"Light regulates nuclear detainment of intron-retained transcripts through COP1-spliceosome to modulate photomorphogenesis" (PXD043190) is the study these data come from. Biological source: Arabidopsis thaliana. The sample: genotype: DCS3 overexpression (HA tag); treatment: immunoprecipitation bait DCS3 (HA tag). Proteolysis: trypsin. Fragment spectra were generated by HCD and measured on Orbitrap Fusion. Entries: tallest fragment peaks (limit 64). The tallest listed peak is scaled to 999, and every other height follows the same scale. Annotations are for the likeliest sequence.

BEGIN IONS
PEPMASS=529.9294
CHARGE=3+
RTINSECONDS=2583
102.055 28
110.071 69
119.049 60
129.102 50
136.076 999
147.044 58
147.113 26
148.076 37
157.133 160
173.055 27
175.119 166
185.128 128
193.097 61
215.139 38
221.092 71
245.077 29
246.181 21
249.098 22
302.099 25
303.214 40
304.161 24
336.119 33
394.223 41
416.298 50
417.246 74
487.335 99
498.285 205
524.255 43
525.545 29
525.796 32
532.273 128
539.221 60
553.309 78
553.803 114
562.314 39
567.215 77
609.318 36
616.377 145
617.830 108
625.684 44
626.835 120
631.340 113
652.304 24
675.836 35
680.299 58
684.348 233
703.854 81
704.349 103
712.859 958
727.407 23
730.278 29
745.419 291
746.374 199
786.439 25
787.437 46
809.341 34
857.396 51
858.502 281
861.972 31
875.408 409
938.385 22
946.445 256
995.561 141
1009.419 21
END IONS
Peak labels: 102.055 is imm E, 110.071 is imm H, 136.076 is imm Y, 173.055 is internal-GD, 175.119 is y1, 193.097 is a2, 221.092 is b2, 245.077 is internal-DE, 302.099 is internal-GDE, 303.214 is y2, 336.119 is b3, 416.298 is y3, 487.335 is y4, 498.285 is y8++, 524.255 is parent-NH3+++, 553.309 is y9-H2O++, 553.803 is y9-NH3++, 562.314 is y9++, 616.377 is y5, 617.830 is y10-H2O++, 626.835 is y10++, 675.836 is y11-NH3++, 684.348 is y11++, 703.854 is y12-H2O++, 704.349 is y12-NH3++, 712.859 is y12++, 727.407 is y6-H2O, 730.278 is b6, 745.419 is y6, 858.502 is y7, 995.561 is y8
Candidate sequences: {"YGDEQHLEEALKR": "99%"}
Mods: none | Chemical formula: C68H106N20O24 | Monoisotopic mass: 1586.7689 Da | Error: -1.6 ppm | Share of listed intensity explained: 66% | Backbone bonds with an ion: 12 of 12 | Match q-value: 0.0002
Probably mixed in: LAEDVDLER (2+), giving 185.128 is b2, 304.161 is y2, 417.246 is y3, 532.273 is y4, 631.340 is y5, 875.408 is y7, 946.445 is y8